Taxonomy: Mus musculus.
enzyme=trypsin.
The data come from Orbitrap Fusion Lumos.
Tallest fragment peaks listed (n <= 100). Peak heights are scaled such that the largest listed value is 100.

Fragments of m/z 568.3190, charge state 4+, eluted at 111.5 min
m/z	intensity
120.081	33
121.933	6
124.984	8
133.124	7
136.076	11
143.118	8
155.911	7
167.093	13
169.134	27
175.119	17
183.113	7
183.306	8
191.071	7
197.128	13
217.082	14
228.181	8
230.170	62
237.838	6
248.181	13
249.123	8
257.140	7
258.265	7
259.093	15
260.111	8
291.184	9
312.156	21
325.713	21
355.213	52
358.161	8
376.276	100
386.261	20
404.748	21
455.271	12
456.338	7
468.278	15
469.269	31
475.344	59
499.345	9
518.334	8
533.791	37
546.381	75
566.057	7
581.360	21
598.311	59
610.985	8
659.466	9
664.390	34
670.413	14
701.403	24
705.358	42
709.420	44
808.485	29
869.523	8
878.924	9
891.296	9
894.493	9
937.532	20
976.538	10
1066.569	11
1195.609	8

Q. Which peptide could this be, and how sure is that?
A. (tmt)-HTLQVEEEVDAMLAVK(tmt)
Match probability: 0.99

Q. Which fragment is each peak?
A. 230.170 tag ion, 259.093 internal EE, 291.184 b3²⁺, 355.213 b4²⁺, 358.161 internal VEE, 376.276 y1, 404.748 b5²⁺, 468.278 b2, 469.269 b6²⁺, 475.344 y2, 533.791 b7²⁺, 546.381 y3, 581.360 b3, 598.311 b8²⁺, 659.466 y4, 705.358 b10²⁺, 709.420 b4, 808.485 b5, 937.532 b6, 1066.569 b7, 1195.609 b8

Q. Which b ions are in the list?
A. b2, b3, b4, b5, b6, b7, b8 and b10.

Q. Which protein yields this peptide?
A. Synaptotagmin-1 (Syt1, P46096), residues 405 to 420.

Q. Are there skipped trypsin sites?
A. None present.

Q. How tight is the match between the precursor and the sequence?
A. Calc. m/z 568.3171, error +3.3 ppm.